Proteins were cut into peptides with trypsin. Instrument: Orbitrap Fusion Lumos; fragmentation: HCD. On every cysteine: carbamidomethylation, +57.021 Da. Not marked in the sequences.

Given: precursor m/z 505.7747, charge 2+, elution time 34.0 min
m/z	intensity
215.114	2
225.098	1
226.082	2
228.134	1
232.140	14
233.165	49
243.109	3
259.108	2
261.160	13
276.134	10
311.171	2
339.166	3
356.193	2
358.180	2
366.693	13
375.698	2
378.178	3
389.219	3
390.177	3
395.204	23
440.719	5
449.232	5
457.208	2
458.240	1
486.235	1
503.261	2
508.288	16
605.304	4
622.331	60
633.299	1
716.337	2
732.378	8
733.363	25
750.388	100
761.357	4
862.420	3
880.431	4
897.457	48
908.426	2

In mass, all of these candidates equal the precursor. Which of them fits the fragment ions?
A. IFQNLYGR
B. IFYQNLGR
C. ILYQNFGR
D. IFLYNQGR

The answer is A, IFQNLYGR.

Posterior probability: 99%
Peak assignments:
ion	m/z
y2-NH3	215.114
NL internal	228.134
y2	232.140
a2	233.165
QN internal	243.109
b2	261.160
FQ internal	276.134
QNL internal	356.193
y6++	375.698
y3-NH3	378.178
b3	389.219
FQN internal	390.177
y3	395.204
y7-NH3++	440.719
y7++	449.232
b4-NH3	486.235
b4	503.261
y4	508.288
y5-NH3	605.304
y5	622.331
y6-NH3	733.363
y6	750.388
y7-NH3	880.431
y7	897.457